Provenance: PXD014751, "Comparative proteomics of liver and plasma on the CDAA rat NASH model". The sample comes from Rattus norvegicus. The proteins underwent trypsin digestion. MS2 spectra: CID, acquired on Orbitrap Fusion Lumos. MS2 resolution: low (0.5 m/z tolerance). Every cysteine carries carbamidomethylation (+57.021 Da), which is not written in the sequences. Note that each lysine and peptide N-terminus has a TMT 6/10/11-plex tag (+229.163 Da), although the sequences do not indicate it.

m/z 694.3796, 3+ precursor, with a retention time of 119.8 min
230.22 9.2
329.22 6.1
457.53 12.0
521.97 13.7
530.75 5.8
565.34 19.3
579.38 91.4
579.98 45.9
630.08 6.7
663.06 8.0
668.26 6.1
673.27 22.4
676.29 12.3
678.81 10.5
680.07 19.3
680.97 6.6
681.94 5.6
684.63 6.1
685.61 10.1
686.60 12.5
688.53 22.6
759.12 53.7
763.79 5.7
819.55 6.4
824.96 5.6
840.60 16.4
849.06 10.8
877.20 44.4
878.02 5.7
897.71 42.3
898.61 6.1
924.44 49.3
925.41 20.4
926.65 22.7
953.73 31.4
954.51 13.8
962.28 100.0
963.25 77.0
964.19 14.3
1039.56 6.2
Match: VGGIKEDTEEYNLR
Reliability: near certain
Alternative assignments: n/a
Mods: only the fixed ones
Monoisotopic mass: 2080.1206 Da
Precursor mass error: -1.8 ppm
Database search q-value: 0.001
Cleavage: one end was not made by the enzyme
Order not shown by the fragments: G2-I4
Peak annotations: 565.34: y4; 924.44: y7 +TEE; 1039.56: y8 +D; 763.79: y10++ +KE; 877.20: y13++ +GGI; 329.22: b1 +V; 457.53: b5++; 521.97: b6++ +E; 579.38: b7++ +D; 630.08: b8++ +T; 759.12: b10++ +EE; 840.60: b11++ +Y; 897.71: b12++ +N; 953.73: b13++ +L; 676.29: y5-H2O; 685.61: b9-H2O++; 688.53: parent-H2O+++; 925.41: y7 M+1